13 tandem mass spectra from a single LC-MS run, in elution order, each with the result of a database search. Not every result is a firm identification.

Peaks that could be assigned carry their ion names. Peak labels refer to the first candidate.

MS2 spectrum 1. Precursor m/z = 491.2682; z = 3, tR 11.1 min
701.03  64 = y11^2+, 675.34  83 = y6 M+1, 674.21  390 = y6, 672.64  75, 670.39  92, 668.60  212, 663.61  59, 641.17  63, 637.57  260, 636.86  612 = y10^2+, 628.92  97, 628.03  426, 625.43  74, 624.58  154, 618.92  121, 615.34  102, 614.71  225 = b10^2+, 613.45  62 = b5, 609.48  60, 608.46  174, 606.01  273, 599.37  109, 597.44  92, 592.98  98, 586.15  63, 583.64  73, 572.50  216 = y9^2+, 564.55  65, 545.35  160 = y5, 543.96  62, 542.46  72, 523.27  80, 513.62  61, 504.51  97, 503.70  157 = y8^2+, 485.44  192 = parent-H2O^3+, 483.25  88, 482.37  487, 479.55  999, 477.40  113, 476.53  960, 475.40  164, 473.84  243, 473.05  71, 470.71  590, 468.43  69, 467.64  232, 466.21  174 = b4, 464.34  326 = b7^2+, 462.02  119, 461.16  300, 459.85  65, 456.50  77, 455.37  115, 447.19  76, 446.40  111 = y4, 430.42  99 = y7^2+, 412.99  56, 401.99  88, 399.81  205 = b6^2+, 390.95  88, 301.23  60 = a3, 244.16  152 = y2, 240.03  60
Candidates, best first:
1) AKEHFK[Carbamidomethyl]EVTTPK, doubtful, 25%
2) AKEH[Carbamidomethyl]FKEVTTPK, doubtful, 25%
3) [Carbamidomethyl]-AKEHFKEVTTPK, doubtful, 10%
4) AK[Carbamidomethyl]EHFKEVTTPK, doubtful, 10%
The fragments leave the site open.
Observed mass: 1470.783 Da

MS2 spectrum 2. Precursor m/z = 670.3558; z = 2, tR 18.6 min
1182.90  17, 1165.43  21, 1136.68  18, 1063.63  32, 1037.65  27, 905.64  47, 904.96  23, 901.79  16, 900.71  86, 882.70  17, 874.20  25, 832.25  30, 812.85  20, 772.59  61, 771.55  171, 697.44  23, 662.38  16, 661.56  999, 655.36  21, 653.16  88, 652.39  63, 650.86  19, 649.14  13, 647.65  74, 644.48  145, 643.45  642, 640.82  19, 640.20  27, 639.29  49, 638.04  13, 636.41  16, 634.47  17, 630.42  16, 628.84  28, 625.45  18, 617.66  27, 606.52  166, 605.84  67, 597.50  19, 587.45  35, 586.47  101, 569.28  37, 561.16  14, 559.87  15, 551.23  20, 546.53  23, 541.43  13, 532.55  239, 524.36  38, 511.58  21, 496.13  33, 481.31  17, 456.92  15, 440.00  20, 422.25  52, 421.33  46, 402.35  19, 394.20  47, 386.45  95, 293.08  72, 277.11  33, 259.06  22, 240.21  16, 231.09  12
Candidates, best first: no confident match
Observed mass: 1338.697 Da

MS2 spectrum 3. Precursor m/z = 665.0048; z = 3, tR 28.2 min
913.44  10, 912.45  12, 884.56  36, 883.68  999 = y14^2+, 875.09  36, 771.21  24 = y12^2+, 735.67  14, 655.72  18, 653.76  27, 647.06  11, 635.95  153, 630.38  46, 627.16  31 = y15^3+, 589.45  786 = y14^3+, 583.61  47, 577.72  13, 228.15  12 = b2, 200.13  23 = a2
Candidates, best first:
1) NIPQAH[Carbamidomethyl]QSLTNKEWNR, doubtful, 20%
2) NIPQAHQSLTNK[Carbamidomethyl]EWNR, doubtful, 15%
3) NIPQAHQSLTNKE[Carbamidomethyl]WNR, doubtful, 5%
The fragments leave the site open.
Observed mass: 1991.993 Da

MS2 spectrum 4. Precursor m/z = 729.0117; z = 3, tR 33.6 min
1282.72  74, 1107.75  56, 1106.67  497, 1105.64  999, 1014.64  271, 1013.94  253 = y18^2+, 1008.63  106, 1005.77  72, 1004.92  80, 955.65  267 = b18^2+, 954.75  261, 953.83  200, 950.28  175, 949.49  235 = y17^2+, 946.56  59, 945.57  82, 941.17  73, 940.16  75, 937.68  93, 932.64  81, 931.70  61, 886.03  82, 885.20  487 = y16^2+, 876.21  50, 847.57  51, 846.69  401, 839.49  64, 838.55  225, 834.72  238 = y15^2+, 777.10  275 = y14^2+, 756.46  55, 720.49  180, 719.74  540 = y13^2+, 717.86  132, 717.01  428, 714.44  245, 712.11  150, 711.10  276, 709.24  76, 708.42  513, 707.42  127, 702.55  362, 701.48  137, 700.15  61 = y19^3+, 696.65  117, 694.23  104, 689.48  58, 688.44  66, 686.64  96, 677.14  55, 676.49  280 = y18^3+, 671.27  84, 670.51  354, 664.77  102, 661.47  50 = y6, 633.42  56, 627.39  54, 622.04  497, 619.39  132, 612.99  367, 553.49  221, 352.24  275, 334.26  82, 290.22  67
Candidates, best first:
1) SAEETDN[Deamidated]GVKVTYEAKGEEK, tentative, 60%
Observed mass: 2184.013 Da

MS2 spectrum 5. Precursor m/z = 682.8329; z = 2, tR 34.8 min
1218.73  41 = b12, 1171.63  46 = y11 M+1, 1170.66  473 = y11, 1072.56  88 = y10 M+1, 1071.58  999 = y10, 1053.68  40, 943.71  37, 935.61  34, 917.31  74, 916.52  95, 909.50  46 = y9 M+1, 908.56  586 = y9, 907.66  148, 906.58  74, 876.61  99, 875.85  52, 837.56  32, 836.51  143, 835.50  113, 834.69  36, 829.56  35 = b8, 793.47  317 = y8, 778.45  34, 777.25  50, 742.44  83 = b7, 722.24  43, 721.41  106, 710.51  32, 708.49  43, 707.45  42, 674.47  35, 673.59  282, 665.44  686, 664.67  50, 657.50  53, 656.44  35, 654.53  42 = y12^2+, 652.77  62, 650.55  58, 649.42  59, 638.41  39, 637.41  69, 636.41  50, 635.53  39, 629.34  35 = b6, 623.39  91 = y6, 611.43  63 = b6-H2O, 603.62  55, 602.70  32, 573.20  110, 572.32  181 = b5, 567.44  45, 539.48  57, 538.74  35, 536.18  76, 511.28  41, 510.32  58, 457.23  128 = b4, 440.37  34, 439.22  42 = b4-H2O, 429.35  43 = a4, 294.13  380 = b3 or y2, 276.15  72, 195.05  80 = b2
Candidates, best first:
1) GHVYN[Deamidated]GISGGQFK, confident, 99%
Formula: C61H89N17O19; Species: Staphylococcus aureus; Observed mass: 1363.651 Da

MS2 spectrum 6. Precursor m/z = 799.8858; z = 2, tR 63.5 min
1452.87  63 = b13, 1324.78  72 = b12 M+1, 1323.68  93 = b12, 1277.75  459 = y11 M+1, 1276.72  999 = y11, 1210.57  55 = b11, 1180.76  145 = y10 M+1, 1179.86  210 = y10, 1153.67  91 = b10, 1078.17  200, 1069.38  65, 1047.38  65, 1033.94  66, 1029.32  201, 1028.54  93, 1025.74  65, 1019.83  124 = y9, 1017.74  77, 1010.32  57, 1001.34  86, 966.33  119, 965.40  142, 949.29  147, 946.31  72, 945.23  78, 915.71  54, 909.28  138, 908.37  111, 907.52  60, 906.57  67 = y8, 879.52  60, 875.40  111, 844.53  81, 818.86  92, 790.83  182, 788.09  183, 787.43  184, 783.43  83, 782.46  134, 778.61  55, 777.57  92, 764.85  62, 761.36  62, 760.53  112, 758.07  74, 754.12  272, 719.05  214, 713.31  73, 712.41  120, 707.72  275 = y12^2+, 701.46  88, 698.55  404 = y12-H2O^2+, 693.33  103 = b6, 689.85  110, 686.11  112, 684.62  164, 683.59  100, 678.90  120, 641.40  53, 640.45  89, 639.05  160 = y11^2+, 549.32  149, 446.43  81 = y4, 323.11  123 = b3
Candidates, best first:
1) [Carbamidomethyl]-GAHPC[Carbamidomethyl]IISMEGLEK, leaning, 65%
Observed mass: 1597.757 Da

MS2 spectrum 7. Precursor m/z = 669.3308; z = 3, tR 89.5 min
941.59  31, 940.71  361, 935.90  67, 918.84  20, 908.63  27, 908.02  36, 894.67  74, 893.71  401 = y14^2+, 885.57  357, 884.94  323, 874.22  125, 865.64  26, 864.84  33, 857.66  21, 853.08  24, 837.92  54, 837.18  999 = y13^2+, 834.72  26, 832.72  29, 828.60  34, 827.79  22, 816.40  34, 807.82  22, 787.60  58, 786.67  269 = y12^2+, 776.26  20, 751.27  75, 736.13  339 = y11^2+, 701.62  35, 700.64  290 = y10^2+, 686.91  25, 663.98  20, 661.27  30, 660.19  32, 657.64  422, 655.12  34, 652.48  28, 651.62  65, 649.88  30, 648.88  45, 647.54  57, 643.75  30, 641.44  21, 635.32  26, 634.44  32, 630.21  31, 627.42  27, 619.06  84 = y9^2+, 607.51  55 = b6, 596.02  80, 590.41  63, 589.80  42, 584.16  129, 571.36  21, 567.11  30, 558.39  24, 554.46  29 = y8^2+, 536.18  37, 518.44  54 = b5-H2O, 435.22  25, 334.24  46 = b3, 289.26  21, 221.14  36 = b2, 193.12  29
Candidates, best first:
1) GYITTAYENVPLWH[Carbamidomethyl]ER, tentative, 45%
2) GYITTAYENVPLWHE[Carbamidomethyl]R, doubtful, 15%
The fragments leave the site open.
Observed mass: 2004.971 Da

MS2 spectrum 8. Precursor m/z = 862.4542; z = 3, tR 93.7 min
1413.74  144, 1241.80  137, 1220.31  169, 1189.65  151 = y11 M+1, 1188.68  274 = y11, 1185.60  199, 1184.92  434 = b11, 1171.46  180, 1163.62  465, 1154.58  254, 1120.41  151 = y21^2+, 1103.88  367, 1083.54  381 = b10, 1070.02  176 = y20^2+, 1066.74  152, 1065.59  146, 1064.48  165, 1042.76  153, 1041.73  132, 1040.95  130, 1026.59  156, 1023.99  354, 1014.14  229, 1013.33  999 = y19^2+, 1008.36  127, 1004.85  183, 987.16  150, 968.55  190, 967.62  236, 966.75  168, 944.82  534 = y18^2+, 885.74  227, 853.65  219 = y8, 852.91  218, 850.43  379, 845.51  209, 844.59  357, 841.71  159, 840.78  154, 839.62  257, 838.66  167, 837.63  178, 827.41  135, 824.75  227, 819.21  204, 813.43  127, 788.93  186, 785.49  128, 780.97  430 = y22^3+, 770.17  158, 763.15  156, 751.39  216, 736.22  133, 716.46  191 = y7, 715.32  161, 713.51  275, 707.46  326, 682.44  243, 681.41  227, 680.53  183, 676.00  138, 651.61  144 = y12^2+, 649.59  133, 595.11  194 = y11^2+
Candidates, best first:
1) IMTTLHGTDITVLGYDHSLQGAIK isolated at M+1, fairly confident, 90%
Formula: C114H186N30O36S; Species: Staphylococcus aureus; Observed mass: 2584.341 Da (M+1 peak)

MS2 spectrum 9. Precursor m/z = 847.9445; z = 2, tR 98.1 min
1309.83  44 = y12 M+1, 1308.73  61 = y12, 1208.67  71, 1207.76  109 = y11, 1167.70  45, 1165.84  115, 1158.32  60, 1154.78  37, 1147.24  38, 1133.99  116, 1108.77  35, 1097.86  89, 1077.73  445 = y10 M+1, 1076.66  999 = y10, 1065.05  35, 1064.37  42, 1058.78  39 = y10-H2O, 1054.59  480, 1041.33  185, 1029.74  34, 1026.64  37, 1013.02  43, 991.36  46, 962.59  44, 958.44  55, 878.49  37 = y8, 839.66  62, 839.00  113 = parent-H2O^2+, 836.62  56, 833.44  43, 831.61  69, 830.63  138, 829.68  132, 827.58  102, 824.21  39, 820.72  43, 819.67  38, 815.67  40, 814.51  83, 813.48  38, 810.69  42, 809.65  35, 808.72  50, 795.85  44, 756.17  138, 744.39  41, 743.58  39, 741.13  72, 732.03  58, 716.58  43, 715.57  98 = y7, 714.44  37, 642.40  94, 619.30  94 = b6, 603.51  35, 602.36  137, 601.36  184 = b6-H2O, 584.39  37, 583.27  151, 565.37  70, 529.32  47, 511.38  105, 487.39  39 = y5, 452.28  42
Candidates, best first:
1) TLTATMPTYLN[Deamidated]ALAGR, confident, 98%
Formula: C74H123N19O24S; Species: Staphylococcus aureus; Observed mass: 1693.874 Da

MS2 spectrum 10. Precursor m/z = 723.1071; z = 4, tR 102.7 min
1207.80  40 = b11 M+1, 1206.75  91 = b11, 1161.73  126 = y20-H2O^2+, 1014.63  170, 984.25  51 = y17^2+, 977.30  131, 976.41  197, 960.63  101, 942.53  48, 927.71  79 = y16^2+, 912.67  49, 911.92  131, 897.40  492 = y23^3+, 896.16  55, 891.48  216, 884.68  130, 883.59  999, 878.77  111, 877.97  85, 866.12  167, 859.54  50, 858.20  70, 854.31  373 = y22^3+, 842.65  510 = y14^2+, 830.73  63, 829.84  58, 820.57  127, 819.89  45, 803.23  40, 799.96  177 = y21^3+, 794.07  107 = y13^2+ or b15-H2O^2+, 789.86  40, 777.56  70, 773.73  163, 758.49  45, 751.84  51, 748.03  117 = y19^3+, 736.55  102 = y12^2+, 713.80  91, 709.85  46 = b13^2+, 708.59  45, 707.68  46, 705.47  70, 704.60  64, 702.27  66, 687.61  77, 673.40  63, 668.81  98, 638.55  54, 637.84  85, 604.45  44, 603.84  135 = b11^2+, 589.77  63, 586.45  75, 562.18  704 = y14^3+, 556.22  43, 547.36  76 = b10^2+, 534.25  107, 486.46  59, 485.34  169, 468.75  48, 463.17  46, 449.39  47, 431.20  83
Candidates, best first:
1) SLEYGVHHLGLPN[Deamidated]GESFDLDYIKER, fairly confident, 95%
Formula: C130H193N33O42; Species: Staphylococcus aureus; Observed mass: 2888.399 Da

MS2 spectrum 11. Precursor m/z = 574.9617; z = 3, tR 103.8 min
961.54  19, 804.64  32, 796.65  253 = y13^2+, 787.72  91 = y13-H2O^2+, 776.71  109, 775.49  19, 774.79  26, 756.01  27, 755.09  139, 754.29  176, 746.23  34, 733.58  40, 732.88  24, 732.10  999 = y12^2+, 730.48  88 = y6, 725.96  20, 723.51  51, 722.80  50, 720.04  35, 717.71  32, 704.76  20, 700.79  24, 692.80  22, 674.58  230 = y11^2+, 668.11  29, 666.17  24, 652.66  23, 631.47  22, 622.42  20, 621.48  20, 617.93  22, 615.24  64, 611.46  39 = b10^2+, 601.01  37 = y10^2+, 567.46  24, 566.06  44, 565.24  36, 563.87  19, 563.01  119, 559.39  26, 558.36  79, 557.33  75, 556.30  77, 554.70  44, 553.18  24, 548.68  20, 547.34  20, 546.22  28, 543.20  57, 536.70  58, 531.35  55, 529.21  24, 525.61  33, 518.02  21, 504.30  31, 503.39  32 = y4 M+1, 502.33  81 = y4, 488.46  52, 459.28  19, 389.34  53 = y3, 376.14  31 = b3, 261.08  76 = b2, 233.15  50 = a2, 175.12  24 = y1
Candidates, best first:
1) MEN[Deamidated]FDKVKDIIVDR, confident, 99%
Formula: C75H123N19O25S; Species: Staphylococcus aureus; Observed mass: 1721.863 Da

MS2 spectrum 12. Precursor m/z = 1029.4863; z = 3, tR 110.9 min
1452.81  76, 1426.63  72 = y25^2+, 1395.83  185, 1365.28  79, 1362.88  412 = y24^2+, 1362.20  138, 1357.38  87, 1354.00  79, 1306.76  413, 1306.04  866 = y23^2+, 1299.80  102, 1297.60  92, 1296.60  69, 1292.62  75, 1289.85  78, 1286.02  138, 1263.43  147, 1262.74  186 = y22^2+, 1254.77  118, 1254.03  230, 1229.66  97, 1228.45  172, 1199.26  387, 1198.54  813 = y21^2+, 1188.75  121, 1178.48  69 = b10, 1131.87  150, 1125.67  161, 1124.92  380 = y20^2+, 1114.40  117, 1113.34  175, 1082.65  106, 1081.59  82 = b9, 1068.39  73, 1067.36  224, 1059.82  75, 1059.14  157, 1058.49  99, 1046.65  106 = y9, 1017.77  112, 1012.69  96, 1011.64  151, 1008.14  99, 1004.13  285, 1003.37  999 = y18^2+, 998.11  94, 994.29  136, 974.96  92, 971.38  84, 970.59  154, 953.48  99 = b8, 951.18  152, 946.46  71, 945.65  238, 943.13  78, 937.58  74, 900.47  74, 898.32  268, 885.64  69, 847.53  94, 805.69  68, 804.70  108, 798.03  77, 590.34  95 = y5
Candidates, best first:
1) AYQISQFDQPIGEN[Deamidated]GYIDIEVDGETKR, fairly confident, 95%
Formula: C135H204N34O49; Species: Staphylococcus aureus; Observed mass: 3085.437 Da

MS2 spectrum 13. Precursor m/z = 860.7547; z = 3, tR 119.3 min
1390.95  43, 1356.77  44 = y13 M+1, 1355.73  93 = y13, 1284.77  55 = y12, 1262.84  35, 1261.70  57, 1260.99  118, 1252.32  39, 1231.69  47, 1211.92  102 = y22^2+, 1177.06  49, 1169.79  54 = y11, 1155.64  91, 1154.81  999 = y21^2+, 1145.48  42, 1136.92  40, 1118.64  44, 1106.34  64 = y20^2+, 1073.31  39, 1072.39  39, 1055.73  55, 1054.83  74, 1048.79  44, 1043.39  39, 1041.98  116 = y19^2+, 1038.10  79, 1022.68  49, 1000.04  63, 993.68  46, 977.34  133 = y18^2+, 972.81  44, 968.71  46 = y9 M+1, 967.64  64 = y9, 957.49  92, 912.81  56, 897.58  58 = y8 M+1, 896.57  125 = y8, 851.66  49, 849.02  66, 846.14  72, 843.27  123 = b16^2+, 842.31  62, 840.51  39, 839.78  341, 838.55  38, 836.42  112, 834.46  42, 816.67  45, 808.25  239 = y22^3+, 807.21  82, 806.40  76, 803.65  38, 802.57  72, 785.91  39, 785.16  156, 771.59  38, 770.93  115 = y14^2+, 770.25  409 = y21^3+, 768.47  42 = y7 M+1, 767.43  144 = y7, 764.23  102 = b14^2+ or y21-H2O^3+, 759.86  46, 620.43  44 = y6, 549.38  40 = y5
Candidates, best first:
1) ASNPEEEVIAK[Carbamidomethyl]ADDSAEFAALAFK, leaning, 65%
Observed mass: 2579.242 Da

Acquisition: The origin of the sample is Staphylococcus aureus subsp. aureus str. Newman. Experimental condition: strain: Newman; material: cells; medium: chemically defined medium without methionine; treatment: methionine addition after methionine deprivation; dose: 10 mM methionine; time: 240 min after methionine addition; method: Orbitrap Elite, label-free. The protease here was trypsin. The experiment used CID for fragmentation. Low-resolution MS/MS; allow 0.5 m/z on fragment masses.